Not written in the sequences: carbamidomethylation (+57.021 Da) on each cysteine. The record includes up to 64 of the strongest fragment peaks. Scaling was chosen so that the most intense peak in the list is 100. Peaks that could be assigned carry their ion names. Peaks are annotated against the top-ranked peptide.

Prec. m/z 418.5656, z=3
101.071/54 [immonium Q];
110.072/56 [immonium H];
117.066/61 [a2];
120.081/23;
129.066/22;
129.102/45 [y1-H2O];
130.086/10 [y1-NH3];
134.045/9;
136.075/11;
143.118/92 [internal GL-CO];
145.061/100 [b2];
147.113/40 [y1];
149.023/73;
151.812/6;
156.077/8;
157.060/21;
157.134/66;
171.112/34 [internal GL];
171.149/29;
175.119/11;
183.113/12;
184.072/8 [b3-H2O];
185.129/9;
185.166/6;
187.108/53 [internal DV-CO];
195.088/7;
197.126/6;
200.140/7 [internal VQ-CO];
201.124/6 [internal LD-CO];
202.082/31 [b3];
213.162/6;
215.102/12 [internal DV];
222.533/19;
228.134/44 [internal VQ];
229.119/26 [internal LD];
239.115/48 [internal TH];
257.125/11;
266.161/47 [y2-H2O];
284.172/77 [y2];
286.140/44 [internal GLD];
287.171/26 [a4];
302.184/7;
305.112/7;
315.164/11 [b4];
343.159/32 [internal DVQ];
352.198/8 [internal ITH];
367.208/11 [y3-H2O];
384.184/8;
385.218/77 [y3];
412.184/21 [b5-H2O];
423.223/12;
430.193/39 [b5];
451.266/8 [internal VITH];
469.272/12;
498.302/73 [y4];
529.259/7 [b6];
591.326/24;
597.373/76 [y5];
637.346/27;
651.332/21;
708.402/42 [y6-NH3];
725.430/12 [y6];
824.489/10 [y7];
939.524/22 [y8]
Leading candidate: SGGLDVQVITHK [99%]
Calculated mass: 1252.6776 Da | Precursor mass error: -2.1 ppm | Backbone bonds with an ion: 10 of 11 | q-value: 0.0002 | Measured neutral mass: 1252.675 Da | Order taken from the database: S1-G2

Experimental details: Sampled organism(s): Verticillium dahliae JR2. The sample: strain: JR2; material: mycelium; medium: potato dextrose medium; time: 5 days growth; extract: GFP-Trap pull-down eluate. Peptides were produced with trypsin as the protease. Instrument = Q Exactive HF. The software merged each recognised isotope cluster into one peak at charge 1.